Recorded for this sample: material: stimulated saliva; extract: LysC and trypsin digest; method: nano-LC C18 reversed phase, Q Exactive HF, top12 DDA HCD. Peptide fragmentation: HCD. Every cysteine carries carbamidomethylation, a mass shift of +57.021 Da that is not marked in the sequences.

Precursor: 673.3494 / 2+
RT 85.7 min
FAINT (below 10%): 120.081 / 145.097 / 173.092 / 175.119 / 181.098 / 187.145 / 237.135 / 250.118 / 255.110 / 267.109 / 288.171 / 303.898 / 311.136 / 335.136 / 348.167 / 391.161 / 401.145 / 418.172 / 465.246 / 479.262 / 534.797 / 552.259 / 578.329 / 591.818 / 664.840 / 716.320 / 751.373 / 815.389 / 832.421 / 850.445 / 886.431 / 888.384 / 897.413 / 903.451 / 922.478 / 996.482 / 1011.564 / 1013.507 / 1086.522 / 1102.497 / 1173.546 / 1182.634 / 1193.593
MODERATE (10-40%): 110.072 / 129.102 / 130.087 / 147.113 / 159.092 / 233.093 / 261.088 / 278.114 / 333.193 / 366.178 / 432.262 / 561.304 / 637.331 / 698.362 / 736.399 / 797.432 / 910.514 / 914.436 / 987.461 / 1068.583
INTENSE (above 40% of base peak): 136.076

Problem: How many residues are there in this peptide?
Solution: It has 11 residues.

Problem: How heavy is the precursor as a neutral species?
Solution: Taking the proton mass 1.00728 off the m/z and then multiplying by 2 gives 1344.684 Da.

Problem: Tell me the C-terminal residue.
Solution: Lysine, i.e. K.

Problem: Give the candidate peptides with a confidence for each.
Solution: YNGTLVHEVWK, 99%

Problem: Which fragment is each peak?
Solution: 136.076 -> immonium Y; 698.362 -> y5; 1068.583 -> y9; 797.432 -> y6; 147.113 -> y1; 910.514 -> y7; 333.193 -> y2; 278.114 -> b2; 130.087 -> y1-NH3; 366.178 -> internal VHE; 129.102 -> y1-H2O; 159.092 -> immonium W; 561.304 -> y4; 261.088 -> b2-NH3; 914.436 -> b8; 110.072 -> immonium H; 432.262 -> y3; 1182.634 -> y10; 1011.564 -> y8; 465.246 -> internal VHEV; 335.136 -> b3; 418.172 -> b4-H2O; 1013.507 -> b9; 479.262 -> internal LVHE; 267.109 -> internal HE; 534.797 -> y9^2+; 250.118 -> a2; 897.413 -> b8-NH3; 591.818 -> y10^2+; 348.167 -> internal VHE-H2O; 237.135 -> internal VH; 552.259 -> internal HEVW; 664.840 -> p-NH3^2+; 996.482 -> b9-NH3

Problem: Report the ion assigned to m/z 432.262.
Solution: The m/z 432.262 peak is y3, meaning the last 3 residues (VWK), charge 1+.

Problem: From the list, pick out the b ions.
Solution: b2, b3, b8 and b9.